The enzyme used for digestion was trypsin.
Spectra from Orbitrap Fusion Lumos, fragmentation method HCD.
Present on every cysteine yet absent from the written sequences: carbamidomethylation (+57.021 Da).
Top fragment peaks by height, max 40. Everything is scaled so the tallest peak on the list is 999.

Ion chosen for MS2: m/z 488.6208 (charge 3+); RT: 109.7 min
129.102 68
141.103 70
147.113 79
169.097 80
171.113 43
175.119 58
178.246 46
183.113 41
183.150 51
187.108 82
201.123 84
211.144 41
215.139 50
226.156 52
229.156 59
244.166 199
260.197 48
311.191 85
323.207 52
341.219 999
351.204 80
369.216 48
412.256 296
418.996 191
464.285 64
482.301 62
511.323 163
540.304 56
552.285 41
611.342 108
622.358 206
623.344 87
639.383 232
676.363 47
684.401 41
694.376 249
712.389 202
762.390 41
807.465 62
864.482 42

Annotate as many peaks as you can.
147.113	y1
244.166	y2
341.219	y3
171.113	y3(2+)
412.256	y4
511.323	y5
639.383	y6
169.097	b2
369.216	b4
482.301	b5
611.342	b6
712.389	b7
129.102	y1-H2O
226.156	y2-H2O
323.207	y3-H2O
622.358	y6-NH3
351.204	b4-H2O
464.285	b5-H2O
694.376	b7-H2O
807.465	b8-H2O
141.103	a2
183.113	internal-LS-H2O
183.150	internal-PL-CO
201.123	internal-LS
211.144	internal-PL
215.139	internal-TI
540.304	internal-PLSIE

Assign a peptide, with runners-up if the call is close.
APLSIETIQVAPPK
Estimated confidence: confident

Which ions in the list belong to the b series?
b2, b4, b5, b6 and b7.

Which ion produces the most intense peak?
m/z 341.219, ion y3, the last 3 residues (PPK), charge 1+.

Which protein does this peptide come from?
Alcohol dehydrogenase class-3 (adh-5, Q17335), residues 21 to 34.